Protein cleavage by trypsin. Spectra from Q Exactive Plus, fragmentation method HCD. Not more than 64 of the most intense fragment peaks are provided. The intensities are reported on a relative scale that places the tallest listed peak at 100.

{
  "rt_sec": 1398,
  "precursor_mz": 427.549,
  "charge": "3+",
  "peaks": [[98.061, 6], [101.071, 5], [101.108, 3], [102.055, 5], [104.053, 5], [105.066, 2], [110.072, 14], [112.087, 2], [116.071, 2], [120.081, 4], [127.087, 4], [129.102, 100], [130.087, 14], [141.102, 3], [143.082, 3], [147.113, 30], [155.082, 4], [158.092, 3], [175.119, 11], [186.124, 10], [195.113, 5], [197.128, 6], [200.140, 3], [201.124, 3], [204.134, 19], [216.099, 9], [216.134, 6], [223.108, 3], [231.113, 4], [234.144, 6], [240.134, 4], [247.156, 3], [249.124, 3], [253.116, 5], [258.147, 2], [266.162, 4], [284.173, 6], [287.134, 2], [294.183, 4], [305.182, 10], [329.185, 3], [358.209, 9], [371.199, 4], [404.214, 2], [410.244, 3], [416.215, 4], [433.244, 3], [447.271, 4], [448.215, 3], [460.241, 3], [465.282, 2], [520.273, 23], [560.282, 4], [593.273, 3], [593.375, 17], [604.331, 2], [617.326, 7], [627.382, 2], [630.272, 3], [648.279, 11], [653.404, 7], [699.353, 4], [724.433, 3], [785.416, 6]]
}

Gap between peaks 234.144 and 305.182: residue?
gap=71.038; residue=alanine (A); residue mass=71.037

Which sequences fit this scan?
* SKTSEDISQASK [99%]

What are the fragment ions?
101.07,immonium Q
101.11,immonium K
102.06,immonium E
129.10,y1-H2O
130.09,y1-NH3
147.11,y1
216.13,b2
234.14,y2
287.13,SQA internal
305.18,y3
404.21,b4
416.22,y4-NH3
433.24,y4
520.27,y5
630.27,b6-H2O
648.28,b6

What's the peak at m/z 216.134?
m/z 216.134, ion b2, the first 2 residues (SK), charge 1+.

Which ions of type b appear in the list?
b2, b4 and b6.

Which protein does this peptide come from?
Actin-binding LIM protein 3 (Ablim3, Q69ZX8), residues 458 to 469.